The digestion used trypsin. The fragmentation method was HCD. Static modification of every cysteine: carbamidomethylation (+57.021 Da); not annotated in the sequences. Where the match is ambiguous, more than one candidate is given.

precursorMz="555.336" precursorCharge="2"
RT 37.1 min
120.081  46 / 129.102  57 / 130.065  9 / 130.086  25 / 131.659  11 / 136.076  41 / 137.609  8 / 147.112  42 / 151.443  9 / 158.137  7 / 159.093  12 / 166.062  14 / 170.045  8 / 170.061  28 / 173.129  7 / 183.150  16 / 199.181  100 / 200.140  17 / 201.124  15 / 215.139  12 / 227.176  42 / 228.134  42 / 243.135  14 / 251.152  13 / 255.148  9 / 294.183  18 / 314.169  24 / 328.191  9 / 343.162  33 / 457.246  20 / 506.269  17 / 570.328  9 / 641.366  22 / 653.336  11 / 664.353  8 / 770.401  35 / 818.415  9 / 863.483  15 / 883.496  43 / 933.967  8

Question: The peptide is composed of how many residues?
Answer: Residue count: 9.

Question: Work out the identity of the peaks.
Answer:
147.112	y1
294.183	y2
457.246	y3
570.328	y4
641.366	y5
770.401	y6
883.496	y7
227.176	b2
129.102	y1-H2O
130.086	y1-NH3
199.181	a2
215.139	int IE-CO
243.135	int IE
314.169	int IEA
120.081	F immonium
136.076	Y immonium

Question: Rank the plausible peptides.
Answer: ILIEAIYFK - firm, 99%

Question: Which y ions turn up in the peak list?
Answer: y1, y2, y3, y4, y5, y6 and y7.